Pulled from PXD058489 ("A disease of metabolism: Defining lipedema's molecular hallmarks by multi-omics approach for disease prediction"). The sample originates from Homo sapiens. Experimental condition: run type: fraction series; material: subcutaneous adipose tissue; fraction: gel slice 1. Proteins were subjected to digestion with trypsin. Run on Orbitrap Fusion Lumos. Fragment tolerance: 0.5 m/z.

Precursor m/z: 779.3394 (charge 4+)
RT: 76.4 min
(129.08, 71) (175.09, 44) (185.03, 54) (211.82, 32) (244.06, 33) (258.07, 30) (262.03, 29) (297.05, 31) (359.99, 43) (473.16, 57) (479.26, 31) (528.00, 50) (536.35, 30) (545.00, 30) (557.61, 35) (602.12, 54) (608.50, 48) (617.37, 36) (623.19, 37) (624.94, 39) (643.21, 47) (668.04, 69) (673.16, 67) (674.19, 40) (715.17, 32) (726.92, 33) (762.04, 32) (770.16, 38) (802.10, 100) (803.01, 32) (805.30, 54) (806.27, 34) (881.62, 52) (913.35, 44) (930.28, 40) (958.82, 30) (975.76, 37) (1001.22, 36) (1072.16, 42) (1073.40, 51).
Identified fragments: 802.10 y7 | 673.16 y6 | 473.16 y4 | 602.12 y5 | 805.30 b14(2+) | 528.00 b4 | 643.21 b5 | 175.09 y1 | 359.99 y3 | 1072.16 y10 or b9 | 930.28 y8 | 1001.22 y9 | 803.01 y7 13C | 479.26 b8(2+)
Proposed peptide: RKQDDADQDMMM[Oxidation]AGM[Oxidation]ASQAAQEAEINAR [weak]; or RKQDDADQDMM[Oxidation]MAGM[Oxidation]ASQAAQEAEINAR [very weak]; or RKQDDADQDM[Oxidation]MMAGM[Oxidation]ASQAAQEAEINAR [very weak]
Same sequence; the site is what is uncertain.
Taxon: Homo sapiens